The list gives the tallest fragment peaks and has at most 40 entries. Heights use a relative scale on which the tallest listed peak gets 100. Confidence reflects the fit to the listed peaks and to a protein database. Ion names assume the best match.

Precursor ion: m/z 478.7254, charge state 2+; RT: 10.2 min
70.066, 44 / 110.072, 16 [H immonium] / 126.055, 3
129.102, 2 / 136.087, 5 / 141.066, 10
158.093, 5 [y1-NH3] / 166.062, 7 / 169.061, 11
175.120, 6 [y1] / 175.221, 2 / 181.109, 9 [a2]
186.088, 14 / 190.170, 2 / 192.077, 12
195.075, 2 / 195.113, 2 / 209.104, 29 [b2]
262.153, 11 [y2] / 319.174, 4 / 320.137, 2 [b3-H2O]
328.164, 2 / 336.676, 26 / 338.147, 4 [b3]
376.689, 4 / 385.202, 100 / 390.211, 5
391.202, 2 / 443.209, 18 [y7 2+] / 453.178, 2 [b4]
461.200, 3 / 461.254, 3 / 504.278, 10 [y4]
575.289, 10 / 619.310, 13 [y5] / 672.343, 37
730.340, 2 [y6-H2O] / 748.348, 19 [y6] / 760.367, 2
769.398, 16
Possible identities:
- AHEDIESR: firm
PTMs: none
Theoretical neutral mass: 955.4359 Da
Precursor error: +0.3 ppm
Share of listed intensity explained: 31%
Cleavages seen: 6 of 7
Residues the ladder does not order: I5-E6
Likely co-fragmented peptide: ANPPNAAGSR (2+), giving b2 186.088, y3 319.174, y4 390.211, y6 575.289, y7 672.343, y8 769.398

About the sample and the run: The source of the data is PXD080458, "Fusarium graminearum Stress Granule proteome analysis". Origin (species): Fusarium graminearum. Sample details: extract: stress granule-enriched fraction. The protease used was trypsin. The measurements were made on Q Exactive.